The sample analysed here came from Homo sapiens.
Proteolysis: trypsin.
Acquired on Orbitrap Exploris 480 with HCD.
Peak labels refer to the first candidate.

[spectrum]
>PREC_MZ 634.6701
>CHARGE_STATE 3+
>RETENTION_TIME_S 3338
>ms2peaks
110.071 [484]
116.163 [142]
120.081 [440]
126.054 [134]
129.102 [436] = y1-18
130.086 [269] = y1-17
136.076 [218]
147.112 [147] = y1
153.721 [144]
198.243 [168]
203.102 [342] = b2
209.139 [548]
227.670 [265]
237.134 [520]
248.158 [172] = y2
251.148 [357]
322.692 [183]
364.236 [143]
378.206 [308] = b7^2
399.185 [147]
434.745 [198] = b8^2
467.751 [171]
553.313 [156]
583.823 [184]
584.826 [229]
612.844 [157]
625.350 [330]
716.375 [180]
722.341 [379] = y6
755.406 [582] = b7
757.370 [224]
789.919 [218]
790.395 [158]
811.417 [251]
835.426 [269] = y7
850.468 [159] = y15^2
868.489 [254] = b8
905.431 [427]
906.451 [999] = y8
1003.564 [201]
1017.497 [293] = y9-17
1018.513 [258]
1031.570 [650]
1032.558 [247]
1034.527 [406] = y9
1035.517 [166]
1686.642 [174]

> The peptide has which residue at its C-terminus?
It is lysine (K).

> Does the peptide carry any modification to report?
No reportable modification.

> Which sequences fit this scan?
#1 TTAKPQQIQALMDEVTK: 0.99

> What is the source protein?
Methionine--tRNA ligase, cytoplasmic (MARS1, P56192), residues 835 to 851.

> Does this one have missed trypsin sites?
There are none.

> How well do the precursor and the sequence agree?
Using the theoretical m/z of 634.6715, one obtains an error of -2.3 ppm.